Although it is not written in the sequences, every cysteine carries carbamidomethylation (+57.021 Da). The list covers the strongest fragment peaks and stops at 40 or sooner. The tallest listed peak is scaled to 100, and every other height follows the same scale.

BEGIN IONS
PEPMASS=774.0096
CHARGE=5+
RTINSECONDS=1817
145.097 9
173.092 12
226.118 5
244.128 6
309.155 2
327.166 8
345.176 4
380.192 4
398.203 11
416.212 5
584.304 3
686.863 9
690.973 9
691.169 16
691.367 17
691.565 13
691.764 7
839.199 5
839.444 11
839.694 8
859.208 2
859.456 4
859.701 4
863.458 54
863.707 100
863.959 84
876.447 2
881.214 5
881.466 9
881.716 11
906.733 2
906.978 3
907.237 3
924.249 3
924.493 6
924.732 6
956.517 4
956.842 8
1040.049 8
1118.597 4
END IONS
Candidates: {"TAATAPPSSSKPGPPPQSKPNSSFRPPQKDNPPSLVAK": 0.60}
Assigned peaks: a2 = 145.097 | b2 = 173.092 | b3-18 = 226.118 | b3 = 244.128 | b4-18 = 327.166 | b4 = 345.176 | b5-18 = 398.203 | b5 = 416.212 | y27(3+) = 956.517 | y19(2+) = 1040.049 | y32(3+) = 1118.597

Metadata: Sample organism: Homo sapiens. Fragmentation was carried out by HCD.